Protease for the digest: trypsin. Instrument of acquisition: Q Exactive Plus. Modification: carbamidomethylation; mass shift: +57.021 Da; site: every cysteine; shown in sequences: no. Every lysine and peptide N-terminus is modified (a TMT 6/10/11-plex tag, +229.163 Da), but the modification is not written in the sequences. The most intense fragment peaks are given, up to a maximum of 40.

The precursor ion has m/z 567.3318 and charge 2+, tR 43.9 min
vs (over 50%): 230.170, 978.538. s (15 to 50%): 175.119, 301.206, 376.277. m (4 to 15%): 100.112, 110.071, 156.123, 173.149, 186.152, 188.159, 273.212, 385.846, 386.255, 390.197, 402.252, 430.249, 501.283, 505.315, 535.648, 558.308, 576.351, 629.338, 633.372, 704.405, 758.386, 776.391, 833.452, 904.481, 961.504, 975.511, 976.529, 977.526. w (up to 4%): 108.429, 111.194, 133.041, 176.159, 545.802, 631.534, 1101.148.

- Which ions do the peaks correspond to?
  m/z 376.277: y(1) +K
m/z 505.315: y(2) +E
m/z 576.351: y(3) +A
m/z 633.372: y(4) +G
m/z 704.405: y(5) +A
m/z 833.452: y(6) +E
m/z 301.206: b(1) +A
m/z 430.249: b(2) +E
m/z 501.283: b(3) +A
m/z 558.308: b(4) +G
m/z 629.338: b(5) +A
m/z 758.386: b(6) +E
m/z 273.212: a(1)
m/z 402.252: a(2)
m/z 230.170: whole tag

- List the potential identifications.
  AEAGAEK (confidence 0.99)

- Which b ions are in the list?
  b1, b2, b3, b4, b5 and b6.

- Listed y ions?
  y1, y2, y3, y4, y5 and y6.

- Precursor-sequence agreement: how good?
  From the calculated m/z, 567.3320, an error of -0.3 ppm follows.

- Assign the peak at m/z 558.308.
  m/z 558.308: b(4), the first 4 residues (AEAG), charge 1+.